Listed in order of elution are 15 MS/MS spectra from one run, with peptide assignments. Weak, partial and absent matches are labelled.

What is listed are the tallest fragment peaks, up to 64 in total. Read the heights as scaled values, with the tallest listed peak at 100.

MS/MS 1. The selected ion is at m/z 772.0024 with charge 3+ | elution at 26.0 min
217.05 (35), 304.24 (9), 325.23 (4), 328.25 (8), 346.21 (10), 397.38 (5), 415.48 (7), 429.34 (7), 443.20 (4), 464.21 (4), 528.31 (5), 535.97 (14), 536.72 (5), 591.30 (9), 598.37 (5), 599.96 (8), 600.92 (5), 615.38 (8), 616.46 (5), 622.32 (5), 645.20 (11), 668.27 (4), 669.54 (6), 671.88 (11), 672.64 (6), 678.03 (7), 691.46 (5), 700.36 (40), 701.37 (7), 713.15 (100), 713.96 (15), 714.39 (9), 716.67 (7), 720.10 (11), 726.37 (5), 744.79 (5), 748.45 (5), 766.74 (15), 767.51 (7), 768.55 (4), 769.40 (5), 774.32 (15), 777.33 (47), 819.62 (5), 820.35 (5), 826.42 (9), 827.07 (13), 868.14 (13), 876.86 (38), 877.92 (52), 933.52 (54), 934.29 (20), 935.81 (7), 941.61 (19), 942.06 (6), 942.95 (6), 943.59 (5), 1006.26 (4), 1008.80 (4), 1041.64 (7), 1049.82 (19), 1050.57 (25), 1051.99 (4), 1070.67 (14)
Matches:
#1 SESEETVKPEQHGGGFGDN[Ammonia-loss]GGGR	0.70
#2 other	0.30
Fragment matches:
713.15	y15(2+)
933.52	y11
777.33	y16(2+) or b15(2+)
700.36	y21(3+)
876.86	y18(2+)
217.05	b2
941.61	y19(2+)
1049.82	y21(2+)
535.97	y12(2+)
1070.67	b22(2+) or y12
868.14	y18-H2O(2+)
645.20	b6-H2O
720.10	b13(2+)
346.21	y4
304.24	b3
826.42	y17(2+)
615.38	y7
599.96	y13(2+)
328.25	y4-H2O
691.46	b12(2+)
598.37	y7-NH3
819.62	y9
748.45	b14(2+)
1006.26	y20(2+)
443.20	y5

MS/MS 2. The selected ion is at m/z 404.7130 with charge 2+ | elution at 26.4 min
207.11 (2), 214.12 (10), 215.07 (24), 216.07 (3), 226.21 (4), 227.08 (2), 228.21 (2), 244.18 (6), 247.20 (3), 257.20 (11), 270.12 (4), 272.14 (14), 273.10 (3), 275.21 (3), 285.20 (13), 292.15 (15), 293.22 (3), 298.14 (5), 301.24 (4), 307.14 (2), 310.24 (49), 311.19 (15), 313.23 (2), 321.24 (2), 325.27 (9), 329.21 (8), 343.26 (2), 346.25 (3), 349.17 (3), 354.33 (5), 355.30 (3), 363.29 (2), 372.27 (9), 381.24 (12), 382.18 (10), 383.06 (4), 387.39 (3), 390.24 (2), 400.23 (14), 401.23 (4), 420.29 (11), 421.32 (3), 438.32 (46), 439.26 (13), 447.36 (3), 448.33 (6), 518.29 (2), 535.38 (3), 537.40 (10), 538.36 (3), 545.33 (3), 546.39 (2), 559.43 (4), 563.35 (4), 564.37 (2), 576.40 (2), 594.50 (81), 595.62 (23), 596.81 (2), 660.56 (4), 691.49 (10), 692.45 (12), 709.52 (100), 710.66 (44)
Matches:
#1 VDGVGAYK	0.99
Modified residues: none
Bonds covered: 6 of 7
Cleavage: one end was not made by the enzyme
Stretches of unproven order: Y7-K8
Fragment matches:
709.52	y7
594.50	y6
310.24	y2
438.32	y4
710.66	y7 isotope
215.07	b2
595.62	y6 isotope
292.15	y2-H2O
272.14	b3
400.23	a5
439.26	y4 isotope
381.24	y3
420.29	y4-H2O
537.40	y5
244.18	a3
538.36	y5 isotope
576.40	y6-H2O
343.26	a4
363.29	y3-H2O

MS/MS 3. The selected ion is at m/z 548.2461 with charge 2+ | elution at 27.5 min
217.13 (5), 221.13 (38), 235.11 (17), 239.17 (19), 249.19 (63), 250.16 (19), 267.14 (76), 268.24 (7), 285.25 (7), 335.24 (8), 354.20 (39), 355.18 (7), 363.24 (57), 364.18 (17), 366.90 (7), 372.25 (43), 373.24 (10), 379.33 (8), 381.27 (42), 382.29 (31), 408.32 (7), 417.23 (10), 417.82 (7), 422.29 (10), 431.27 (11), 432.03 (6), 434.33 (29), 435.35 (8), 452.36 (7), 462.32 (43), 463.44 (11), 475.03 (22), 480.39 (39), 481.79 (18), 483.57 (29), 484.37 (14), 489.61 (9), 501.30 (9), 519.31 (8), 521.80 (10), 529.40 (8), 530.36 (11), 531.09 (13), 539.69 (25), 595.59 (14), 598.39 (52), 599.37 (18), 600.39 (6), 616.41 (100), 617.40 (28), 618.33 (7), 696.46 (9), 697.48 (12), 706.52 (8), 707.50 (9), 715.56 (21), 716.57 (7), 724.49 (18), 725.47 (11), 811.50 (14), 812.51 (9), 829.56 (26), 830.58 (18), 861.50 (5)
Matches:
#1 EHNVPFHTD	0.99
Modified residues: none
Bonds covered: 6 of 8
Cleavage: one end was not made by the enzyme
Stretches of unproven order: E1-H2, T8-D9
Fragment matches:
616.41	y5
267.14	b2
249.19	b2-H2O
363.24	b3-H2O
462.32	b4-H2O
372.25	y3
381.27	b3
480.39	b4
617.40	y5 isotope
829.56	y7
715.56	y6
239.17	a2
724.49	b6
830.58	y7 isotope
235.11	y2
811.50	y7-H2O
697.48	y6-H2O
463.44	b4-H2O isotope
373.24	y3 isotope
696.46	a6
707.50	b6-NH3
501.30	y4-H2O
706.52	b6-H2O
519.31	y4
716.57	y6 isotope
452.36	a4
861.50	b7
217.13	y2-H2O

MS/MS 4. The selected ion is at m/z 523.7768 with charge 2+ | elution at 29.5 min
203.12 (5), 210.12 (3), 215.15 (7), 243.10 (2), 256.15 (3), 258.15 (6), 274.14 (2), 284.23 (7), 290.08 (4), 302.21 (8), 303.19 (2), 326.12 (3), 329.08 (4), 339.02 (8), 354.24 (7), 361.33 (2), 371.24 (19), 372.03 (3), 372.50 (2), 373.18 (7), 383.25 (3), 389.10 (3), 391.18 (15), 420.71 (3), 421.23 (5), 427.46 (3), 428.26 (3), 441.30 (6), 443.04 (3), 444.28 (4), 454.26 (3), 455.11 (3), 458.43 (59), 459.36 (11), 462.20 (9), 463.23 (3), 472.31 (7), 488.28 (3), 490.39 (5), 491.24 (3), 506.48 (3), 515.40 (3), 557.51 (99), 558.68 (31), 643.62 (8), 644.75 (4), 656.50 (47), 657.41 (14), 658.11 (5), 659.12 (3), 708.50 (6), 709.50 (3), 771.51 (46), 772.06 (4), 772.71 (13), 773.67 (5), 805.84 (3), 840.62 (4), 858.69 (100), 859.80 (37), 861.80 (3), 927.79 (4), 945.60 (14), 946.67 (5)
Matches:
#1 TSSDVVSPVR	0.99
Modified residues: none
Bonds covered: 8 of 9
Cleavage: one end was not made by the enzyme
Stretches of unproven order: V9-R10
Fragment matches:
858.69	y8
557.51	y5
458.43	y4
656.50	y6
771.51	y7
859.80	y8 isotope
558.68	y5 isotope
371.24	y3
391.18	b4
945.60	y9
657.41	y6 isotope
459.36	y4 isotope
462.20	a5
472.31	b5-H2O
373.18	b4-H2O
441.30	y4-NH3
258.15	b3-H2O
490.39	b5
946.67	y9 isotope
840.62	y8-H2O
274.14	y2

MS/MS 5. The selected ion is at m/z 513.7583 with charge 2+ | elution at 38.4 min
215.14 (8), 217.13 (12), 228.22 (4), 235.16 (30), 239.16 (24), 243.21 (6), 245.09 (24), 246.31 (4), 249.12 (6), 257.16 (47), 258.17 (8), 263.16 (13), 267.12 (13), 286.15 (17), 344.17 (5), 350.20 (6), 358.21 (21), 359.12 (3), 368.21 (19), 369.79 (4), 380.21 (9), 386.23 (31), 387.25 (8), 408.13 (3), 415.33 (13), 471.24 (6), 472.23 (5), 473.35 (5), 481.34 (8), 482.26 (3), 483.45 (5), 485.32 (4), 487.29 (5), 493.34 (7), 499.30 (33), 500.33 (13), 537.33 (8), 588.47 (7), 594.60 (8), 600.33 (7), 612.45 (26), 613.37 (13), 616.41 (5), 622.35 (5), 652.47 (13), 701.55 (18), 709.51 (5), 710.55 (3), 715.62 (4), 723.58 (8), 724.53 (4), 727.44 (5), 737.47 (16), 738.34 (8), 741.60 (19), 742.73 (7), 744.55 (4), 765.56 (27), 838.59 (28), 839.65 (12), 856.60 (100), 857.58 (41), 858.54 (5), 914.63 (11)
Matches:
#1 AVDEIIEHT	0.99
Modified residues: none
Bonds covered: 6 of 8
Cleavage: one end was not made by the enzyme
Stretches of unproven order: A1-V2, H8-T9
Fragment matches:
856.60	y7
257.16	y2
857.58	y7 isotope
499.30	y4
386.23	y3
612.45	y5
239.16	y2-H2O
368.21	y3-H2O
741.60	y6
286.15	b3
613.37	y5 isotope
500.33	y4 isotope
415.33	b4
387.25	y3 isotope
481.34	y4-H2O
742.73	y6 isotope
482.26	y4-H2O isotope

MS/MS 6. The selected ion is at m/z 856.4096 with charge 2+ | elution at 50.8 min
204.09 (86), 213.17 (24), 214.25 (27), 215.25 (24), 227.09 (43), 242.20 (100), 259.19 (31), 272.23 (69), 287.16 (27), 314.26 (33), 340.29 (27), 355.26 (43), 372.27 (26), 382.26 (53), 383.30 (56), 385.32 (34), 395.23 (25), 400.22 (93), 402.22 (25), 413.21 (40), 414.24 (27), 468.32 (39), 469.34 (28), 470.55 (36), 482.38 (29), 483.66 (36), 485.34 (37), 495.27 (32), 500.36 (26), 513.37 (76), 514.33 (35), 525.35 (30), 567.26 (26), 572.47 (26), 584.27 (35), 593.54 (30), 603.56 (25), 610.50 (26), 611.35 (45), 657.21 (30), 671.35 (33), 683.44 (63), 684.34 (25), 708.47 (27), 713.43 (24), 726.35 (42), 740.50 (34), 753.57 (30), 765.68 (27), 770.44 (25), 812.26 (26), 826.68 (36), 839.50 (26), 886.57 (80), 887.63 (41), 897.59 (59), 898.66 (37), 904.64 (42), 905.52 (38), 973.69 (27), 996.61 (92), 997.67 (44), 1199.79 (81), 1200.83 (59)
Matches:
#1 SAIQLPESPAEDGNVGQ	0.90
Modified residues: none
Bonds covered: 7 of 16
Cleavage: one end was not made by the enzyme
Stretches of unproven order: S1-I3, P9-V15, G16-Q17
Fragment matches:
400.22	b4
204.09	y2
1199.79	y12
886.57	y9
513.37	b5
272.23	b3
1200.83	y12 isotope
383.30	b4-NH3
382.26	b4-H2O
887.63	y9 isotope
826.68	b8
514.33	b5 isotope
495.27	b5-H2O
593.54	b6-NH3
973.69	y10
372.27	a4
610.50	b6

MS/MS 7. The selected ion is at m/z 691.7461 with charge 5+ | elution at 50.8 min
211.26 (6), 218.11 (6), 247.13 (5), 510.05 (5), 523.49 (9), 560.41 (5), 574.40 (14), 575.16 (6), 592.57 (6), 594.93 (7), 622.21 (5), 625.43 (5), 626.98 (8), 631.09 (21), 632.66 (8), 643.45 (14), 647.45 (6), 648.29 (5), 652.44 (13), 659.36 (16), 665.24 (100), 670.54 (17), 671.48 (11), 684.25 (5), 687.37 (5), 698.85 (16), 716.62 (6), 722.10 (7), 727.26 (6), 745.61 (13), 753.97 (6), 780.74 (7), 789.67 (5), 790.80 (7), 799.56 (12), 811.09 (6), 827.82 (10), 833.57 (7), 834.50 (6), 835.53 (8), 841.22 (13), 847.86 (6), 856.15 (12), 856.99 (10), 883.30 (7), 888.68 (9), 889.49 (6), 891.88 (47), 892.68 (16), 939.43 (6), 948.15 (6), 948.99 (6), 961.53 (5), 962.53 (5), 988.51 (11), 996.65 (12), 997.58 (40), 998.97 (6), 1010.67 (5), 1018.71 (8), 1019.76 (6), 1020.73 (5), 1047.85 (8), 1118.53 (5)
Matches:
#1 GDIHQ[Deamidated]GPAVIGLAMVAM[Oxidation]SEELGLDMEIRSLER	0.55
#2 GDIHQGPAVIGLAMVAM[Oxidation]SEELGLDMEIRSLER via the M+1 peak	0.25
#3 other	0.20
Fragment matches, assuming the first:
997.58	y17(2+)
698.85	y18(3+)
643.45	y5-NH3
948.15	b19(2+)

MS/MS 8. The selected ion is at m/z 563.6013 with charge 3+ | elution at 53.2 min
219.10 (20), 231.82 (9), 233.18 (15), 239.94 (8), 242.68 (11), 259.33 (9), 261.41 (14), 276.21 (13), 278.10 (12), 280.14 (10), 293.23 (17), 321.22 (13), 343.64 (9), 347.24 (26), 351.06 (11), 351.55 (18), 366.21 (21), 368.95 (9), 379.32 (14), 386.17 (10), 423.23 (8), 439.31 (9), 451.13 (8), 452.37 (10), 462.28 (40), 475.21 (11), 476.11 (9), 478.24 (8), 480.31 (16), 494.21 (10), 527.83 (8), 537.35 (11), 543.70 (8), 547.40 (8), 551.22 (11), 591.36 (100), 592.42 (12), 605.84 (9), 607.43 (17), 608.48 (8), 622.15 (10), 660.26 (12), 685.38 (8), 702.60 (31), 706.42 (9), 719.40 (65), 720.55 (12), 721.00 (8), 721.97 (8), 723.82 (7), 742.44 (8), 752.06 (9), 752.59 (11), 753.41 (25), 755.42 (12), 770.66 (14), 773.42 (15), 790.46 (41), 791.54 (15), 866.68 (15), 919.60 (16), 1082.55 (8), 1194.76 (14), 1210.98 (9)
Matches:
#1 FAFIQYEAQEDATR	0.99
Modified residues: none
Bonds covered: 10 of 13
Cleavage: one end was not made by the enzyme
Stretches of unproven order: F1-A2, I4-Q5, T13-R14
Fragment matches:
591.36	y5
719.40	y6
790.46	y7
462.28	y4
347.24	y3
753.41	b6-NH3
366.21	b3
219.10	b2
607.43	b5
919.60	y8
791.54	y7 isotope
773.42	y7-NH3
276.21	y2
592.42	y5 isotope
720.55	y6 isotope
231.82	y4(2+)
742.44	a6
608.48	b5 isotope
1082.55	y9

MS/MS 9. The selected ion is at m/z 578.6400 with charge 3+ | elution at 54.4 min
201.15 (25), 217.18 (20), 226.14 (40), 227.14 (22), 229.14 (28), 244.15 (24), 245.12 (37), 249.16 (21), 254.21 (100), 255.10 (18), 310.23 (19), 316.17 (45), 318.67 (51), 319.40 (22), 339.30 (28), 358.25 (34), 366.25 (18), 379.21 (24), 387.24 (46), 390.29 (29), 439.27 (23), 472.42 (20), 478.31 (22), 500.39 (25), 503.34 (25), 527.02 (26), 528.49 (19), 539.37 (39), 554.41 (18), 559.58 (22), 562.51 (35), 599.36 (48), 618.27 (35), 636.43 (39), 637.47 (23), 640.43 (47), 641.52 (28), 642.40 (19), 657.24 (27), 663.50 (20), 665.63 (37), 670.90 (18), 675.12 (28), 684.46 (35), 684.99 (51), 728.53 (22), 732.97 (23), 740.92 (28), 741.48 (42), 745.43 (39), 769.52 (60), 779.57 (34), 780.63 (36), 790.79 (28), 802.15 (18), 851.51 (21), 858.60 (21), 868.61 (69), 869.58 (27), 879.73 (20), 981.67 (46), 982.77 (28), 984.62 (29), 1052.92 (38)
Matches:
#1 GPVIDEAALVEHLKEN	0.99
Modified residues: none
Bonds covered: 11 of 15
Cleavage: one end was not made by the enzyme
Stretches of unproven order: G1-P2, D5-E6, K14-N16
Fragment matches:
254.21	b3
868.61	y7
769.52	y6
640.43	y5
981.67	y8
684.46	y12(2+)
562.51	y10(2+)
390.29	y3
339.30	a4
790.79	y14(2+)
982.77	y8 isotope
740.92	y13(2+)
869.58	y7 isotope
527.02	y9(2+)
503.34	y4
851.51	y7-NH3

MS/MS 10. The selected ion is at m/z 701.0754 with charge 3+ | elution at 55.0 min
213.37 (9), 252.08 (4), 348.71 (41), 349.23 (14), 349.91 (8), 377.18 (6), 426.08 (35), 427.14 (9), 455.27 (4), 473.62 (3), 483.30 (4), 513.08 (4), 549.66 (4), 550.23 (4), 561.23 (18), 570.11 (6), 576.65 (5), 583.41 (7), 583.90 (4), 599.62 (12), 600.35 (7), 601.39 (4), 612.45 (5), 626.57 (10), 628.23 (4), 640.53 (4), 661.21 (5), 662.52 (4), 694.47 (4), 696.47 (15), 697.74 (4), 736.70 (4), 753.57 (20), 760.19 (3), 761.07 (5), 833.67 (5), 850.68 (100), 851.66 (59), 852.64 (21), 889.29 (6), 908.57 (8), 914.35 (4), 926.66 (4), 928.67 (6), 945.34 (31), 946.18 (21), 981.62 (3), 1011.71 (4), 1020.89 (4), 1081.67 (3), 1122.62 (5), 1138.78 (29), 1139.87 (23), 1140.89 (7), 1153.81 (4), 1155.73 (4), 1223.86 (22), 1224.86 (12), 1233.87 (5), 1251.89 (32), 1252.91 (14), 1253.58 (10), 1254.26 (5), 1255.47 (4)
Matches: no reliable match

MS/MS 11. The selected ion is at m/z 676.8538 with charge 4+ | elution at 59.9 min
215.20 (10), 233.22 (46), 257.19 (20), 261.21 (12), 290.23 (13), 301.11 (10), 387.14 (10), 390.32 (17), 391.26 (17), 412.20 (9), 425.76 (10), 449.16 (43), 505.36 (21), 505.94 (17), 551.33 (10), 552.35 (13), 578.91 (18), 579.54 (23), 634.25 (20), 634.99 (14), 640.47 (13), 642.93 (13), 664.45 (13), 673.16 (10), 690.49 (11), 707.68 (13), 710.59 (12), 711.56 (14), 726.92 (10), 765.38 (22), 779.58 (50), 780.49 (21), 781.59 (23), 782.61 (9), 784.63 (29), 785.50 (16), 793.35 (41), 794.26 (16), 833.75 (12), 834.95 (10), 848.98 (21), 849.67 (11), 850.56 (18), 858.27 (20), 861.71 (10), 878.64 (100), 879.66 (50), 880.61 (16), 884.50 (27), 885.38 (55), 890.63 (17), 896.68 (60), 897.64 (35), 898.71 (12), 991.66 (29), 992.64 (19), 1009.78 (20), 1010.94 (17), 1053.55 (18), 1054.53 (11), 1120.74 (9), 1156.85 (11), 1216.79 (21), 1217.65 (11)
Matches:
#1 VDDDVHVN[Deamidated]LGM[Oxidation]LASTLARHRSKPR	0.20
#2 WQAYGMLKYILSSGDLLWEFKR	0.15
#3 other	0.65
Fragment matches, assuming the first:
896.68	y16-H2O(2+)
885.38	b17(2+)
793.35	b15(2+)
848.98	y15(2+)
215.20	b2
1120.74	y9

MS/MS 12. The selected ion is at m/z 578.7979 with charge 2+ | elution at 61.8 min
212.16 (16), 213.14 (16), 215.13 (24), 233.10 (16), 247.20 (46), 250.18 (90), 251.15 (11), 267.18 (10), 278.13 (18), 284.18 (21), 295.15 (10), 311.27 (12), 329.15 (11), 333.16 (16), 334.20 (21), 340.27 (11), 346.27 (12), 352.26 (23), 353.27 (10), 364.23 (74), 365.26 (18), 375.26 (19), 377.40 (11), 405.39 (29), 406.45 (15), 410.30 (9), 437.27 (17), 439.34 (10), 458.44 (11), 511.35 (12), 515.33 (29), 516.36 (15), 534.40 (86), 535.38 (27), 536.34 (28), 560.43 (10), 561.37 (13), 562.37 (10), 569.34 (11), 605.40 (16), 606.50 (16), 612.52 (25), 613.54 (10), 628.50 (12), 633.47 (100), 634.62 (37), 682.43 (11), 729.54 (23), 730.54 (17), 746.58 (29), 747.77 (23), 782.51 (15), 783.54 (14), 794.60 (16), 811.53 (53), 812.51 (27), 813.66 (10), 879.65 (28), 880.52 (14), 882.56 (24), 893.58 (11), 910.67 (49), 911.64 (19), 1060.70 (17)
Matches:
#1 NYPPPLEVID	0.99
Modified residues: none
Bonds covered: 6 of 9
Cleavage: one end was not made by the enzyme
Stretches of unproven order: N1-Y2, I9-D10
Fragment matches:
250.18	a2
811.53	b7
910.67	b8
247.20	y2
879.65	y8
812.51	b7 isotope
375.26	b3
911.64	b8 isotope
278.13	b2
782.51	y7
880.52	y8 isotope
346.27	y3
682.43	b6
569.34	b5
893.58	b8-NH3

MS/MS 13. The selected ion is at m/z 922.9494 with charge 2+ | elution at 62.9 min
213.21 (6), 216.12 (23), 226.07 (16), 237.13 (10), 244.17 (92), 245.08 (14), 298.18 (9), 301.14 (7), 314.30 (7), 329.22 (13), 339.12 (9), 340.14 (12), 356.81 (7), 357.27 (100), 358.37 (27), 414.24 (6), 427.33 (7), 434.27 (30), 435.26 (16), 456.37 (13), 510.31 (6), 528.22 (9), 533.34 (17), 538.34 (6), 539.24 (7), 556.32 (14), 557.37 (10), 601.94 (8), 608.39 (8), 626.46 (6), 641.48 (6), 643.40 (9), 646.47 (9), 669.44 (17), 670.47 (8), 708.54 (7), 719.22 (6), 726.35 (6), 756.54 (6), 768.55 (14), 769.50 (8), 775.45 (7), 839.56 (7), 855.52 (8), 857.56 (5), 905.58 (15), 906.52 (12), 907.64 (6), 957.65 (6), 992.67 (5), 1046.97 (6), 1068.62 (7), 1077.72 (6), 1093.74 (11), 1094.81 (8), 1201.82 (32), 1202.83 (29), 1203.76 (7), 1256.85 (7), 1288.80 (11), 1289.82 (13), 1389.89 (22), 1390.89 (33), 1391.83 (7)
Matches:
#1 NELVTSPSLEEIVHYD	0.99
Modified residues: none
Bonds covered: 9 of 15
Cleavage: one end was not made by the enzyme
Stretches of unproven order: N1-E2, P7-E10, H14-D16
Fragment matches:
357.27	b3
244.17	b2
1201.82	y10
434.27	y3
1202.83	y10 isotope
358.37	b3 isotope
216.12	a2
1389.89	y12
533.34	y4
226.07	b2-H2O
456.37	b4
329.22	a3
340.14	b3-NH3
1288.80	y11
557.37	b5
339.12	b3-H2O
646.47	y5
775.45	y6
539.24	b5-H2O
626.46	b6-H2O

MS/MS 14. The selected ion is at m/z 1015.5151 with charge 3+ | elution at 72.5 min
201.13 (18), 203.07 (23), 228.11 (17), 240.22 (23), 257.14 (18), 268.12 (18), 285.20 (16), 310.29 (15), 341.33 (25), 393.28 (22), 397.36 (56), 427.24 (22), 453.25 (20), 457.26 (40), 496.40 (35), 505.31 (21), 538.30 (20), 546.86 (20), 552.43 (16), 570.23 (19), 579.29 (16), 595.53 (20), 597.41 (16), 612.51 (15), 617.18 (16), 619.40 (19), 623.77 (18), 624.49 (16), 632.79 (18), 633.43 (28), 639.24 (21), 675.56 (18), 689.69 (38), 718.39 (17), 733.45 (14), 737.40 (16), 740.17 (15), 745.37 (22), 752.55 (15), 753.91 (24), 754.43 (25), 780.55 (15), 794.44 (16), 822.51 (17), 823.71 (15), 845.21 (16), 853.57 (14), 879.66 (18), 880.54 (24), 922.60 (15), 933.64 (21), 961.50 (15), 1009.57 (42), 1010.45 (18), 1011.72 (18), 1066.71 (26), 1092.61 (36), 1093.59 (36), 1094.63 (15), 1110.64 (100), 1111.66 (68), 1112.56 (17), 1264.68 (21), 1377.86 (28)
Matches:
#1 TPGHPENFETPGIEVTTGPLGQGIANAVGLA	0.90
Modified residues: none
Bonds covered: 9 of 30
Cleavage: one end was not made by the enzyme
Stretches of unproven order: T1-H4, P5-E6, P11-G12, V15-A31
Fragment matches:
1110.64	b10
1111.66	b10 isotope
1009.57	b9
689.69	b13(2+)
1093.59	b10-NH3
1092.61	b10-H2O
1377.86	b13
1066.71	b21(2+) or y12-NH3
341.33	y4-H2O
880.54	b8
753.91	b14(2+)
393.28	b4
505.31	b9(2+)
1264.68	b12
619.40	b6
1010.45	b9 isotope
597.41	y7-H2O
845.21	b16-H2O(2+)
310.29	b6(2+)
1094.63	b10-NH3 isotope
733.45	b7

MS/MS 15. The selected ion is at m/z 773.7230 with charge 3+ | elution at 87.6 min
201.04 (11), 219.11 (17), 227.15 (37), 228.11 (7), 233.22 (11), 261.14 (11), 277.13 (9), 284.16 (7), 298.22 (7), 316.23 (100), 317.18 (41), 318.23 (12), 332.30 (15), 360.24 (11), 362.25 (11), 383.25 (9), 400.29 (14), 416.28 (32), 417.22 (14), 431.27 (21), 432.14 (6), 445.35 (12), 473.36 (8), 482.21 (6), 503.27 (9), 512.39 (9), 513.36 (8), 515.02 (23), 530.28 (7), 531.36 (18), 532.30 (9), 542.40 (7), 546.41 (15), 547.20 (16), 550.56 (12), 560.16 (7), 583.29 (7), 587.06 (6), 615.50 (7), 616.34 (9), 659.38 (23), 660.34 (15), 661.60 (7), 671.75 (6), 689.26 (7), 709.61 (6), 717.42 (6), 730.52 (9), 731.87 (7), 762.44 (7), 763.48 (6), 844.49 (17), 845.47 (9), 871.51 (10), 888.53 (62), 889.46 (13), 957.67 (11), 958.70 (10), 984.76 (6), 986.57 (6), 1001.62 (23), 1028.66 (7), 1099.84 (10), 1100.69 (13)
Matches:
#1 M[Oxidation]LALGIDNIAAFEFVDAPVPEA	0.99
Modified residues: oxidation on M1
Bonds covered: 13 of 21
Cleavage: one end was not made by the enzyme
Stretches of unproven order: M1-L2, G5-I6, F12-D16, P18-V19, E21-A22
Fragment matches:
316.23	y3
515.02	b10(2+)
844.49	b8
219.11	y2
332.30	b3
445.35	b4
550.56	b11(2+)
233.22	a2
957.67	b9
261.14	b2
845.47	b8 isotope
512.39	y5
730.52	b7
1028.66	b10
615.50	b6
298.22	y3-H2O
583.29	y6

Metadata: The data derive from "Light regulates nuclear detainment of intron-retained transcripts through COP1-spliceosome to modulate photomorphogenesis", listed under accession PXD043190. The material is from Arabidopsis thaliana. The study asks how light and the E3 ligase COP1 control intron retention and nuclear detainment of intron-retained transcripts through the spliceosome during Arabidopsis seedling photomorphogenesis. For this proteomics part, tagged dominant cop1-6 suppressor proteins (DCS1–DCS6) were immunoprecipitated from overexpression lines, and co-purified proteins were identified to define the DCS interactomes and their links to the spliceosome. Experimental condition: genotype: DCS4 overexpression (Flag tag); treatment: immunoprecipitation bait DCS4 (Flag tag). Proteolysis: trypsin. Spectra were recorded on Orbitrap Fusion using HCD fragmentation. The fragment scans are low resolution (about ±0.5 m/z).